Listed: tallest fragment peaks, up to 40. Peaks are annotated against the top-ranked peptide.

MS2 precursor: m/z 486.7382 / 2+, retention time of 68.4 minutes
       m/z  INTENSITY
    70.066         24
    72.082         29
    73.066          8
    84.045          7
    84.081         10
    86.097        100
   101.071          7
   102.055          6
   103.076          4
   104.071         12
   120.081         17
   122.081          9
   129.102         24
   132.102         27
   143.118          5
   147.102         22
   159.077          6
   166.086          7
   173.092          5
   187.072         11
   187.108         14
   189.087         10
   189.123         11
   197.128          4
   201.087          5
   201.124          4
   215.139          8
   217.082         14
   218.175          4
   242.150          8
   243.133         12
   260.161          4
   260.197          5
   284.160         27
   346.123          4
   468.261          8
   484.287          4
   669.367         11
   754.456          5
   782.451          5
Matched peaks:
y(2)	187.108
y(3)	284.160
b(2)	217.082
b(3)	346.123
a(2)	189.087
Imm-P	70.066
Imm-V	72.082
Imm-E-H2O	84.045
Imm-E	102.055
Imm-F	120.081
Proposed peptide: SEEFPVPPA
ID confidence: 95%
Modified residues: none
Calculated monoisotopic mass: 971.4600 Da
Intensity explained: 30%
Cleavages seen: 4 of 8
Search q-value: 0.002
Protein match: Large ribosomal subunit protein mL44 (MRPL44, Q9H9J2)
Protein positions: 181-189
Taxon: Homo sapiens
Observed mass: 971.462 Da
Order taken from the database: S1-E2, F4-V6, P8-A9

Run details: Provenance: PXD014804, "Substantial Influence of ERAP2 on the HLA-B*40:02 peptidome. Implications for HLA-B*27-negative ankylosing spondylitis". The sample was sourced from Homo sapiens. The sample: strain: HMy2.C1R transfected with HLA-B*40:02; material: B lymphoblastoid cells; extract: HLA class I-bound peptides (W6/32 immunoaffinity, acid elution). Enzyme: none (no digestion step). For these measurements the instrument was Q Exactive and fragmentation was done by HCD.